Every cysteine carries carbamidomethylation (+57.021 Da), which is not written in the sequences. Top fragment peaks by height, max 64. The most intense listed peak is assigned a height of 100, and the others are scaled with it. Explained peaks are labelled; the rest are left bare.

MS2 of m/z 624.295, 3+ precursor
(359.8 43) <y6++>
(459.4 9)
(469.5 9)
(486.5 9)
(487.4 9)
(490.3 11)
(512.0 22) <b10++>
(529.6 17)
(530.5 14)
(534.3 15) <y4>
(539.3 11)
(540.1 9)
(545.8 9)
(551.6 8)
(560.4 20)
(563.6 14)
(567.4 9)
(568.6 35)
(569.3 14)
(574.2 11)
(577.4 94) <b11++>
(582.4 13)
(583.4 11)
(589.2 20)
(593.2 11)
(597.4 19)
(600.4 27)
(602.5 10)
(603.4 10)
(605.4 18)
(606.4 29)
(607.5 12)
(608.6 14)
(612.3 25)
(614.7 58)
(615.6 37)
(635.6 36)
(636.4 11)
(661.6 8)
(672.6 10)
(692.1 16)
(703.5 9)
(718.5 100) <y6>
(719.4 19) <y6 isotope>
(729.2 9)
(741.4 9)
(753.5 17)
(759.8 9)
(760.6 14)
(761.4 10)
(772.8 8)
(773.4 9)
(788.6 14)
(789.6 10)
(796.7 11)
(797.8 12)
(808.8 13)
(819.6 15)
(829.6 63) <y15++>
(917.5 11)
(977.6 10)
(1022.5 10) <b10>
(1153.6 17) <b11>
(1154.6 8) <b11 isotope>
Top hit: NVLGHMQQGGMPSPFDR
Assignment confidence: 90%
Elemental formula: C79H123N25O24S2; Theoretical neutral mass: 1869.8614 Da; Intensity explained: 33%; Bonds covered: 4 of 16; Neutral mass: 1869.863 Da; Order taken from the database: N1-V2, L3-G10, P12-S13, P14-R17

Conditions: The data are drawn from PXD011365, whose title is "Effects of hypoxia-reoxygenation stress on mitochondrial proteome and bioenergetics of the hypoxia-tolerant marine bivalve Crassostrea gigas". Organism of origin: Magallana gigas. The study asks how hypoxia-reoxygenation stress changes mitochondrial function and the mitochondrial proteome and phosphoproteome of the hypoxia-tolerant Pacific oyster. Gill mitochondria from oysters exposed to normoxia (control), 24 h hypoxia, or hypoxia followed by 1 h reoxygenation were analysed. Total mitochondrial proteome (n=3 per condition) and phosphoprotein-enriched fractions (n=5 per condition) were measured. Cleavage enzyme: trypsin. Fragment m/z values are accurate only to about 0.5.